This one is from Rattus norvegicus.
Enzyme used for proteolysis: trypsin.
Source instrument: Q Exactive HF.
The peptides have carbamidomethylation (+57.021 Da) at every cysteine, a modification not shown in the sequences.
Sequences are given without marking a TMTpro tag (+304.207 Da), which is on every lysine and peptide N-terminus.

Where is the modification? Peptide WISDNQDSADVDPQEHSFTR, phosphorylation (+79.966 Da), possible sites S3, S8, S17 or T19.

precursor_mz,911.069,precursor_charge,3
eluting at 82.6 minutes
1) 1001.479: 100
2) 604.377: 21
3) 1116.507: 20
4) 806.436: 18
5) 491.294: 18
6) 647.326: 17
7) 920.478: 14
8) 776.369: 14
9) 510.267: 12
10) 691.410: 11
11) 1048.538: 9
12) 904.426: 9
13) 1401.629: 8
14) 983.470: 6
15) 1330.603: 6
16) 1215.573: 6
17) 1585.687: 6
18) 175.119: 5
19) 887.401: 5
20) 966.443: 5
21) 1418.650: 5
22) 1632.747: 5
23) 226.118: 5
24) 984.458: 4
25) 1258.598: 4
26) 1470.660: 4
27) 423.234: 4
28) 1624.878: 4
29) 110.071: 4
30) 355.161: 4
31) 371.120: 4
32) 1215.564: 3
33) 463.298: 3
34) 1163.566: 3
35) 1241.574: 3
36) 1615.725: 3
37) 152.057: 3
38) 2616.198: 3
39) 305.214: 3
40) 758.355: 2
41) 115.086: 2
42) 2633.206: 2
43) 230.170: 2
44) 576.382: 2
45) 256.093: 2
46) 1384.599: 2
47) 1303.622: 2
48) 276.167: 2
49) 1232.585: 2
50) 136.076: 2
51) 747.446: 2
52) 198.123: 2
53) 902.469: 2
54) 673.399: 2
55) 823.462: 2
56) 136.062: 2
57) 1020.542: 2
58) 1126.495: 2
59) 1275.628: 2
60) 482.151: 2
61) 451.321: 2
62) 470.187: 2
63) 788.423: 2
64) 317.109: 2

Position of the modification: S8. Written out: WISDNQDS(+79.97)ADVDPQEHSFTR. Putting the modification on S8 matches b3 at 691.410, b4 at 806.436 and b5 at 920.478; putting it on S3 does not. The signal assigned to y5 at 647.326, y8 at 1001.479 and y9 at 1116.507 is compatible with S8 and not with S17. Ion(s) y5 at 647.326, y8 at 1001.479 and y9 at 1116.507: match for S8, no match for T19.

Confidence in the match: confident, 99%
Peaks accounted for:
mz,ion
110.071,imm. H
175.119,y1
198.123,PQ-CO internal
226.118,PQ internal
276.167,y2
305.214,cleaved tag
317.109,SDN internal
355.161,PQE internal
423.234,y3
463.298,a1
470.187,DPQE internal
491.294,b1
510.267,y4
576.382,a2
604.377,b2
647.326,y5
673.399,b3-H2O
691.410,b3
758.355,y6-H2O
776.369,y6
788.423,b4-H2O
806.436,b4
887.401,y7-NH3
902.469,b5-H2O
904.426,y7
920.478,b5
983.470,y8-H2O
984.458,y8-NH3
1001.479,y8
1020.542,a6
1048.538,b6
1116.507,y9
1163.566,b7
1215.573,y10
1232.585,b8-H3PO4
1303.622,b9-H3PO4
1330.603,y11
1401.629,y12
1418.650,b10-H3PO4
1470.660,y13-H3PO4
1585.687,y14-H3PO4
1632.747,b12-H3PO4